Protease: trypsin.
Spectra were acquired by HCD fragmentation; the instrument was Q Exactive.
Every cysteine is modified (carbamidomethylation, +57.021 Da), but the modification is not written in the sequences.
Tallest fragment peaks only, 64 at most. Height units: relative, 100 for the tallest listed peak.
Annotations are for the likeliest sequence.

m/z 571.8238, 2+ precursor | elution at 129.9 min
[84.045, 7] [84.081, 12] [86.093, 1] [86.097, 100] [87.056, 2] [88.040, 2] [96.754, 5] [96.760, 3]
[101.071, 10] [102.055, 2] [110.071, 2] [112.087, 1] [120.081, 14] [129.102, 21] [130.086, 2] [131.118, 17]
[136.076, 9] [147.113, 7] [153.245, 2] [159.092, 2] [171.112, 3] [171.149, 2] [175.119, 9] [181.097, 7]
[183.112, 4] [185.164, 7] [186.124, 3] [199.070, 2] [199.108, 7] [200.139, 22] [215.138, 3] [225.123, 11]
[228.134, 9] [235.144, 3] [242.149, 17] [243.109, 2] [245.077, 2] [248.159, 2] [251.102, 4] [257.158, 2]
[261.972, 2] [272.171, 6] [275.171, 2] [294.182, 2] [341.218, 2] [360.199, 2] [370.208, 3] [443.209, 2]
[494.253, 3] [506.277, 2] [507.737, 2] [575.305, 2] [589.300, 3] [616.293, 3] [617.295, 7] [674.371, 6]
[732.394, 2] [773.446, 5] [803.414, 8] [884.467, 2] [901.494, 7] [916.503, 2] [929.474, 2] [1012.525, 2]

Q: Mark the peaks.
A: y1 +K 147.113 | y5 575.305 | y6 +V 674.371 | y7 +V 773.446 | y8 +Q 901.494 | b2 +LQ 242.149 | b3 +Q 370.208 | y1-H2O 129.102 | y1-NH3 130.086 | y2-H2O 200.139 | y8-NH3 884.467 | y9-NH3 1012.525 | y9-H2O 2+ 506.277 | b2-NH3 225.123 | immonium E-H2O 84.045 | immonium K-NH3 84.081 | immonium L/I 86.097 | immonium D 88.040 | immonium Q 101.071 | immonium E 102.055

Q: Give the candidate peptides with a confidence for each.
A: LQQVVDEIAK - 99%

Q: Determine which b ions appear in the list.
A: b2 and b3.

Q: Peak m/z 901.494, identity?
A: m/z 901.494 is y8: the last 8 residues (QVVDEIAK), charge 1+.